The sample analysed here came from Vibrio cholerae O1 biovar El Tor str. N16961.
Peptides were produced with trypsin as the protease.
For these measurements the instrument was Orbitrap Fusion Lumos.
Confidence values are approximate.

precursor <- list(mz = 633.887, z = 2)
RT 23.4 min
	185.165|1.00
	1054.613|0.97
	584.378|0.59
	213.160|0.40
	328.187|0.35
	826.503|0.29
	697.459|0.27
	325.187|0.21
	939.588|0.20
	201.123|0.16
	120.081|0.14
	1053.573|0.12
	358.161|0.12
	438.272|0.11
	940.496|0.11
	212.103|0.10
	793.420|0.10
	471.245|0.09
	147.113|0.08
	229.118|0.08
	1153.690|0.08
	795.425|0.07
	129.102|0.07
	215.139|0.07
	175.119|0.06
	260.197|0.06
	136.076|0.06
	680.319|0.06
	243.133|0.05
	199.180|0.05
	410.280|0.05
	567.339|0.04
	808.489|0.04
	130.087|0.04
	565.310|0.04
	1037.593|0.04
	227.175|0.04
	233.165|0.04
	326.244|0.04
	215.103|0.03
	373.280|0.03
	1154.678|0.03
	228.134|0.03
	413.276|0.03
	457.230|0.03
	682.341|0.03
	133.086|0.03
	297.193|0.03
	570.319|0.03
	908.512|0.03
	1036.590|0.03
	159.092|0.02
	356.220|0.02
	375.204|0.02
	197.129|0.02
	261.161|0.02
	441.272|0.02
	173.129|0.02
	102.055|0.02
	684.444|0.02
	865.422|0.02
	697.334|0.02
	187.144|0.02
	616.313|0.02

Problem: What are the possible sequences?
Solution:
1. LVDLELPNILK [99%]

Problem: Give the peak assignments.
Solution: [(147.113, "y1"), (260.197, "y2"), (373.280, "y3"), (584.378, "y5"), (697.459, "y6"), (826.503, "y7"), (939.588, "y8"), (1054.613, "y9"), (1153.690, "y10"), (213.160, "b2"), (328.187, "b3"), (441.272, "b4"), (570.319, "b5"), (129.102, "y1-H2O"), (130.087, "y1-NH3"), (808.489, "y7-H2O"), (1037.593, "y9-NH3"), (185.165, "a2"), (413.276, "a4"), (199.180, "int(IL-CO)"), (201.123, "int(DL-CO)"), (212.103, "int(PN)"), (215.103, "int(VD)"), (215.139, "int(LE-CO)"), (227.175, "int(IL)"), (228.134, "int(NI)"), (229.118, "int(DL)"), (243.133, "int(LE)"), (325.187, "int(LPN)"), (356.220, "int(LEL)"), (358.161, "int(DLE)"), (438.272, "int(LPNI)"), (457.230, "int(VDLE)"), (471.245, "int(DLEL)"), (102.055, "imm. E")]

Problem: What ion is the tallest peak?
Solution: Peak m/z 185.165 -> a2: the first 2 residues (LV), charge 1+, minus CO.

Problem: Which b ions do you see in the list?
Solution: b2, b3, b4 and b5.

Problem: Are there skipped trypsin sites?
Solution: Missed cleavages: none.

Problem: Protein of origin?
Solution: Methyl-accepting chemotaxis protein (VC_A0176, Q9KMZ0), residues 50 to 60.